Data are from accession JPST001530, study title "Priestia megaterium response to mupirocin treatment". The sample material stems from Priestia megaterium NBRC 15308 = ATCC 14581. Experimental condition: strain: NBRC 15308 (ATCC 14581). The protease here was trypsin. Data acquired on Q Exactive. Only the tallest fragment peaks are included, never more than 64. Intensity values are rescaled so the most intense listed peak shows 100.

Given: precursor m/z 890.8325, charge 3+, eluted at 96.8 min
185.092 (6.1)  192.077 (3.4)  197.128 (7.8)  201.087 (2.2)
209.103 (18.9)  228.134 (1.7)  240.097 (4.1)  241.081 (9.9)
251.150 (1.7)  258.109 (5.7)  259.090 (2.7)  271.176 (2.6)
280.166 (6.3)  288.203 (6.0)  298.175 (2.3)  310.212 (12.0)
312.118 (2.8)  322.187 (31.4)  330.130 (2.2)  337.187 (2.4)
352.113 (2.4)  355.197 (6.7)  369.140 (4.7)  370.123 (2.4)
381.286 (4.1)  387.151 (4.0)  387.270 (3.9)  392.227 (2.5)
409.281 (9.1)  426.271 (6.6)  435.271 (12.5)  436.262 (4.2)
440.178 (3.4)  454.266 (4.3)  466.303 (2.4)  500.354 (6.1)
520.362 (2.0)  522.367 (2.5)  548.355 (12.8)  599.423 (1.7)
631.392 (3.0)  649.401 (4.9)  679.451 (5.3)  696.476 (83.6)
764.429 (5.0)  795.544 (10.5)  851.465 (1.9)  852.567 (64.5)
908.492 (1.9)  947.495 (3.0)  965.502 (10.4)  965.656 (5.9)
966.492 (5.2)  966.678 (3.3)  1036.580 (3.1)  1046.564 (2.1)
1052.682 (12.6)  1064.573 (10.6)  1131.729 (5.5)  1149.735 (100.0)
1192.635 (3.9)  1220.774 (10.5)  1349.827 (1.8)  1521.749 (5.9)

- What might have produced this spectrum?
  AHIILTDSGGVQEEAPSLGVPVLVLR (very high, 99%)

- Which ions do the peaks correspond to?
  185.092: internal PS, 197.128: internal VP, 201.087: internal EA, 209.103: b_2, 228.134: internal VQ, 240.097: internal QE-H2O, 241.081: internal EE-H2O, 251.150: internal HI, 258.109: internal QE, 259.090: internal EE, 271.176: y_2-NH3, 280.166: internal PSL-H2O, 288.203: y_2, 298.175: internal PSL, 310.212: internal PVL, 312.118: internal EEA-H2O, 322.187: b_3, 330.130: internal EEA, 355.197: internal PSLG, 369.140: internal QEE-H2O, 387.151: internal QEE, 387.270: y_3, 409.281: internal VPVL, 435.271: b_4, 454.266: internal PSLGV, 500.354: y_4, 520.362: a_5, 522.367: internal PVLVL, 548.355: b_5, 599.423: y_5, 631.392: b_6-H2O, 649.401: b_6, 679.451: y_6-NH3, 696.476: y_6, 764.429: b_7, 795.544: y_7, 851.465: b_8, 852.567: y_8, 947.495: b_10-H2O, 965.502: b_10, 965.656: y_9, 1036.580: a_11, 1046.564: b_11-H2O, 1052.682: y_10, 1064.573: b_11, 1131.729: y_11-H2O, 1149.735: y_11, 1192.635: b_12, 1220.774: y_12, 1521.749: b_15

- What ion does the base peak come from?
  m/z 1149.735 is labelled y_11, which refers to the last 11 residues (PSLGVPVLVLR), charge 1+.